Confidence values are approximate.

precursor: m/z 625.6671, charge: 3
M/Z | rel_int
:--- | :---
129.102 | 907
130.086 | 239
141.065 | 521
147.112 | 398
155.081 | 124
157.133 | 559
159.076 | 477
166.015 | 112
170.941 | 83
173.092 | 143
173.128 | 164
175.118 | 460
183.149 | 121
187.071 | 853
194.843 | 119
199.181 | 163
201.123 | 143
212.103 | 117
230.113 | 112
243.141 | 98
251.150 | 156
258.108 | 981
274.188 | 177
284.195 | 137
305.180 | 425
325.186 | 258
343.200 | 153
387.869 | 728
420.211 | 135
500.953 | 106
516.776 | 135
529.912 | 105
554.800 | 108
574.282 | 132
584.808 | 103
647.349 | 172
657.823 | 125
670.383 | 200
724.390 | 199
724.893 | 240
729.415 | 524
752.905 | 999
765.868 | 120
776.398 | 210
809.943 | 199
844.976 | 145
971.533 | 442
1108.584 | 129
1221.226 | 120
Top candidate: ADAIGPLEHLEPVIDGTK
Est. probability: 99%
Other candidates: none
PTMs: none
Formula: C83H135N21O28
Precursor error: +0.5 ppm
Explained intensity: 56%
Bond coverage: 10 of 17
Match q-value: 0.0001
Source protein: Uncharacterized protein (TRIADDRAFT_56229, B3RXJ2)
Neutral mass: 1873.979 Da
Assignments:
129.102 → y(1)-H2O
130.086 → y(1)-NH3
147.112 → y(1)
155.081 → int. GP
159.076 → a(2)
187.071 → b(2)
230.113 → a(3)
251.150 → int. HL
258.108 → b(3)
305.180 → y(3)
420.211 → y(4)
554.800 → y(10)(2+)
724.390 → y(13)(2+)
724.893 → y(13)(2+) 13C
729.415 → y(7)
752.905 → y(14)(2+)
844.976 → y(16)(2+)
971.533 → y(9)
1108.584 → y(10)

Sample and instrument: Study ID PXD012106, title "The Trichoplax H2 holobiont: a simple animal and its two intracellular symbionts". Source species: Trichoplax sp. H2. The sample: material: whole animals. The peptides result from digestion with trypsin. Acquired on Q Exactive with HCD.